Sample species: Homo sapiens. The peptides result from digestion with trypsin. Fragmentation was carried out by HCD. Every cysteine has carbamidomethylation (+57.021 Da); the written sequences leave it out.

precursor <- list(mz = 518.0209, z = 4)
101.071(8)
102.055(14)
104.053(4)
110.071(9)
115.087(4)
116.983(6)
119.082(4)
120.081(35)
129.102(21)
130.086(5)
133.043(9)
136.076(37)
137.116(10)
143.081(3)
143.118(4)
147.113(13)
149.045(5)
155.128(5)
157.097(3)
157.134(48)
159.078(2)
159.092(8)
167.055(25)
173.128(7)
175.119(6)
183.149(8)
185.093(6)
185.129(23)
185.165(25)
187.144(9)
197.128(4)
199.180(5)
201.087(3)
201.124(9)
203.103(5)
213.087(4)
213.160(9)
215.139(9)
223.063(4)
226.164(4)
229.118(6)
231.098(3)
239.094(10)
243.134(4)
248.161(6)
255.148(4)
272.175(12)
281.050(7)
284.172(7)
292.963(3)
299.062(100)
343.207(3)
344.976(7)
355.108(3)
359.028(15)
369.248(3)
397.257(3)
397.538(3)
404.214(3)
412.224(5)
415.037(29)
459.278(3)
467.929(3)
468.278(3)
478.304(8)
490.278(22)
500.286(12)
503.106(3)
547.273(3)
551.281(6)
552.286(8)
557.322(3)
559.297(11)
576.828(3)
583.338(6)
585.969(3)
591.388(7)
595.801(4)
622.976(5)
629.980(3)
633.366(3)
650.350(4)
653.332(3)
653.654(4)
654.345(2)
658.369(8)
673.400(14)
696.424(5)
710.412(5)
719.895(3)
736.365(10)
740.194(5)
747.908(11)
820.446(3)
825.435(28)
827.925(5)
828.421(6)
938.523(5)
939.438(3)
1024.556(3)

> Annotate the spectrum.
157.134 [a2] | 185.129 [b2] | 129.102 [y1-18] | 102.055 [immonium E] | 147.113 [y1] | 747.908 [y13(2+)] | 133.043 [immonium C(cam)] | 110.071 [immonium H] | 159.092 [immonium W] | 552.286 [y14(3+)] | 101.071 [immonium Q] | 284.172 [y2] | 828.421 [y14(2+) M+1] | 583.338 [y4] | 827.925 [y14(2+)] | 130.086 [y1-17] | 696.424 [y5] | 633.366 [y10(2+)] | 585.969 [y15(3+)] | 1024.556 [y8] | 397.257 [y3] | 576.828 [y9(2+)]

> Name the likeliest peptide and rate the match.
ALETCGGDLKQAEIWLHK (99%)

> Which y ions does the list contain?
y1, y2, y3, y4, y5, y8, y9, y10, y13, y14 and y15.

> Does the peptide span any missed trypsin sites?
Count: 1. Location: after K10.

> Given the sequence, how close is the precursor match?
The m/z calculates to 518.0176, so the error is +6.4 ppm.

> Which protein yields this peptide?
Elongation factor Ts, mitochondrial (TSFM, P43897), residues 67 to 84.